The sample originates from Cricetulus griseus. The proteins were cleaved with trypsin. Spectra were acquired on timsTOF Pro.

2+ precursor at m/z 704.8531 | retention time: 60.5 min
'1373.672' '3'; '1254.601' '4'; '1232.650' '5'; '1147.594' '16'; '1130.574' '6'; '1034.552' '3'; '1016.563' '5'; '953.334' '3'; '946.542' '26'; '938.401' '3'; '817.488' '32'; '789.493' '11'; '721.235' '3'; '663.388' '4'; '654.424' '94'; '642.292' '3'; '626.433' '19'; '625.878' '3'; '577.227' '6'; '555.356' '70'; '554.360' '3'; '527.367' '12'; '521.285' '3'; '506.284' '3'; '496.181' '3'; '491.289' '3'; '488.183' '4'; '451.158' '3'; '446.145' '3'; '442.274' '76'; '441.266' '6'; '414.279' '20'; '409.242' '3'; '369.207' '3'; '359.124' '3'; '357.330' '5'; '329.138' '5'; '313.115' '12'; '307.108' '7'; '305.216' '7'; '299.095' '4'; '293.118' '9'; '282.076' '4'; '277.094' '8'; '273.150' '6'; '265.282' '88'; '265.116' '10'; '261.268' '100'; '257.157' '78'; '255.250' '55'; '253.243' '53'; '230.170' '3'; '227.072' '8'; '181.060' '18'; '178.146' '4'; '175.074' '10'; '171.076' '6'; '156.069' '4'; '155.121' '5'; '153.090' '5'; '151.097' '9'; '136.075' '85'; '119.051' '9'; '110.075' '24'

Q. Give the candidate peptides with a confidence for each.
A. [TMTpro]-HLVYESDQN 85%

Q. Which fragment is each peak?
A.
b1: 442.274
b2: 555.356
b3: 654.424
b4: 817.488
b4++: 409.242
b5: 946.542
y3-NH3: 359.124
y4-NH3: 446.145
b7-H2O: 1130.574
a1: 414.279
a2: 527.367
a3: 626.433
a4: 789.493
immonium Y: 136.075
whole tag: 305.216

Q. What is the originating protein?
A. Calumenin (I79_003123, G3GZ90), residues 720 to 728 (not unique: other genes encoding it, 3).

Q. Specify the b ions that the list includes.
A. b1, b2, b3, b4 and b5.